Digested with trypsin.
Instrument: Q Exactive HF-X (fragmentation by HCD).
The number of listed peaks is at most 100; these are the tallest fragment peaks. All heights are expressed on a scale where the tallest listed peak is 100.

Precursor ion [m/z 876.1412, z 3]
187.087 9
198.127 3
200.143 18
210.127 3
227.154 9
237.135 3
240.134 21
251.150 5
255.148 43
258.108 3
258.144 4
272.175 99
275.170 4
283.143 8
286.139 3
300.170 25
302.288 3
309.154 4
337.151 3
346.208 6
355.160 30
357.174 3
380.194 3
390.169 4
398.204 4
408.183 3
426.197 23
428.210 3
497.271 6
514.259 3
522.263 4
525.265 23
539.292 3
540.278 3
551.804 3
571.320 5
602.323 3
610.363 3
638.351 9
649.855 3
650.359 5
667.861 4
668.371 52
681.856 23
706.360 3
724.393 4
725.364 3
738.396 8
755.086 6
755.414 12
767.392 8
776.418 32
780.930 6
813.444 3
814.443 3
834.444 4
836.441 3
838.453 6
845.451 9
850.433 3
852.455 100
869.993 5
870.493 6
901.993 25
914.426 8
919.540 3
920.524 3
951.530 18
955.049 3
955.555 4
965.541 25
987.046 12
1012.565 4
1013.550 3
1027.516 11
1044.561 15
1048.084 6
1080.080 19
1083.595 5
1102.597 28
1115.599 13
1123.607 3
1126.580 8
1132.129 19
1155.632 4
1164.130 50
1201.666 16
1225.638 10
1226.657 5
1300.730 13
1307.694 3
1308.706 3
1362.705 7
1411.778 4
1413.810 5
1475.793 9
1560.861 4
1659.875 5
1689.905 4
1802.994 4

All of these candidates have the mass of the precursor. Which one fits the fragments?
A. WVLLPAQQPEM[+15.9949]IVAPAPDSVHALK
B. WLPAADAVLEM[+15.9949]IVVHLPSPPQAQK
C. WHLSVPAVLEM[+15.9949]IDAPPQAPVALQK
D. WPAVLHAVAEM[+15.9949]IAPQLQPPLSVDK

Candidate B: WLPAADAVLEM[+15.9949]IVVHLPSPPQAQK. The matched b and y ions number 1 for A, 26 for B, 1 for C and 1 for D.

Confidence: high, 99%
Annotation:
m/z 852.455: y8
m/z 272.175: a2
m/z 668.371: y6
m/z 1164.130: y22^2+
m/z 776.418: y22^3+
m/z 355.160: int PAAD
m/z 1102.597: y10
m/z 901.993: y16^2+
m/z 300.170: b2
m/z 965.541: y9
m/z 426.197: int PAADA
m/z 525.265: int PAADAV
m/z 240.134: int PAA
m/z 1080.080: y20^2+
m/z 1132.129: y22-CH4SO^2+
m/z 951.530: y17^2+
m/z 1201.666: y11
m/z 1044.561: y19^2+
m/z 1300.730: y12
m/z 1115.599: y21^2+
m/z 987.046: y18^2+
m/z 845.451: y15^2+
m/z 870.493: y16-CH4SO^2+ isotope
m/z 1048.084: y20-CH4SO^2+
m/z 346.208: y3
m/z 780.930: y14^2+
m/z 869.993: y16-CH4SO^2+
m/z 251.150: int HL
m/z 1413.810: y13
m/z 571.320: y5
m/z 1083.595: y21-CH4SO^2+
m/z 258.144: y2-NH3
m/z 1802.994: y16
m/z 1012.565: y19-CH4SO^2+
m/z 275.170: y2
m/z 1689.905: y15
m/z 955.555: y18-CH4SO^2+ isotope
m/z 522.263: int PPQAQ
m/z 1560.861: y14
m/z 834.444: y8-H2O
m/z 390.169: int LEM[+15.9949]
m/z 237.135: int VH
m/z 836.441: y15-H2O^2+
m/z 357.174: int ADAV
m/z 258.108: int AAD
m/z 539.292: b5
m/z 551.804: y10^2+
m/z 286.139: int DAV
m/z 955.049: y18-CH4SO^2+
m/z 725.364: b7